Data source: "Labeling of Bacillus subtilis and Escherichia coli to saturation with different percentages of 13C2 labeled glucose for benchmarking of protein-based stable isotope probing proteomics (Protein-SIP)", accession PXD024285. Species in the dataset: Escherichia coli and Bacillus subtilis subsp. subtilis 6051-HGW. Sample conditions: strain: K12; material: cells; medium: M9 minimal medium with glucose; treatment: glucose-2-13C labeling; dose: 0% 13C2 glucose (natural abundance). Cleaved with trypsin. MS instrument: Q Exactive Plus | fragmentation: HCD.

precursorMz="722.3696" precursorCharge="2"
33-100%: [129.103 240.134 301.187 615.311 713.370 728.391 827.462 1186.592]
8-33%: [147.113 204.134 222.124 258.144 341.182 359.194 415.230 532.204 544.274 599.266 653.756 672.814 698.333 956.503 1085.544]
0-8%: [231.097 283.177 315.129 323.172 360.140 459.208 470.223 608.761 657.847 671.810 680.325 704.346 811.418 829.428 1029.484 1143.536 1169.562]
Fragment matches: 129.103 [y1-H2O+]; 147.113 [y1+]; 204.134 [y2+]; 231.097 [int. TE]; 240.134 [b2-H2O+]; 258.144 [b2+]; 283.177 [y3-H2O+]; 301.187 [y3+]; 315.129 [int. AEN]; 341.182 [b3-H2O+]; 359.194 [b3+]; 360.140 [int. TEE]; 415.230 [y4+]; 459.208 [int. TEEV]; 470.223 [b4-H2O+]; 544.274 [y5+]; 599.266 [b5-H2O+]; 615.311 [y6+]; 657.847 [y12++]; 698.333 [b6-H2O+]; 713.370 [prec-H2O++]; 728.391 [y7+]; 811.418 [b7-H2O+]; 827.462 [y8+]; 829.428 [b7+]; 956.503 [y9+]; 1085.544 [y10+]; 1169.562 [y11-NH3+]; 1186.592 [y11+]
Top candidate: EKTEEVIAENPGK, probability 0.99
Modifications: none
Mass error: -0.4 ppm
Intensity explained: 87%
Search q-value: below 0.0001
Protein match: 6-phosphogluconate dehydrogenase, decarboxylating (gnd, P00350)
Location: 37-49
Species: Escherichia coli
Neutral mass: 1442.725 Da
Residues the ladder does not order: none